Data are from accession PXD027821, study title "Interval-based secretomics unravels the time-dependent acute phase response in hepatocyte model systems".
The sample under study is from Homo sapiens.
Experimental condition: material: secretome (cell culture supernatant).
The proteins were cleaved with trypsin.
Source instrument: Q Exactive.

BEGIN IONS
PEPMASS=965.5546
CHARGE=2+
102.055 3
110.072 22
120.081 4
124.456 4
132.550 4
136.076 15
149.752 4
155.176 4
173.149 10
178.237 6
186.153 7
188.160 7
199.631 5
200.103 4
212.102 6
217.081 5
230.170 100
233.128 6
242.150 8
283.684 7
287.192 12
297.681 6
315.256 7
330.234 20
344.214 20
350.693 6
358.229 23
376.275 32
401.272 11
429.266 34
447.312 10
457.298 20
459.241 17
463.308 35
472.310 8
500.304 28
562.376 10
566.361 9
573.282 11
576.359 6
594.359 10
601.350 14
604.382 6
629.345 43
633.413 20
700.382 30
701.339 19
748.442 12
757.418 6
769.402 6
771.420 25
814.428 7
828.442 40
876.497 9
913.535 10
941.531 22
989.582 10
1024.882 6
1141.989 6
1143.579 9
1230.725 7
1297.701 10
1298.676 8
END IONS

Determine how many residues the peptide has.
It has 16 residues.

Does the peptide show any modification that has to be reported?
Yes. Present: a TMT 6/10/11-plex tag on the N-terminus and a TMT 6/10/11-plex tag on K16.

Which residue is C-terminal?
Residue: lysine (K).

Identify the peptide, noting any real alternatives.
(tmt)-GAAAEAAGILQDAVSK(tmt), 0.99

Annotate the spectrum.
376.275 → y1
463.308 → y2
562.376 → y3
633.413 → y4
748.442 → y5
876.497 → y6
989.582 → y7
1230.725 → y10
287.192 → b1
358.229 → b2
429.266 → b3
500.304 → b4
629.345 → b5
700.382 → b6
771.420 → b7
828.442 → b8
941.531 → b9
1297.701 → b12
330.234 → a2
401.272 → a3
472.310 → a4
601.350 → a5
913.535 → a9
200.103 → internal AAG
242.150 → internal LQ
102.055 → immonium E
230.170 → intact tag

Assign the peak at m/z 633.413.
The ion y4 gives the peak at m/z 633.413; it corresponds to the last 4 residues (AVSK), charge 1+.

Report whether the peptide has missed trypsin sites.
Zero.

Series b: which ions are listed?
b1, b2, b3, b4, b5, b6, b7, b8, b9 and b12.

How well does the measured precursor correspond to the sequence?
Expected m/z 965.5541; deviation +0.5 ppm.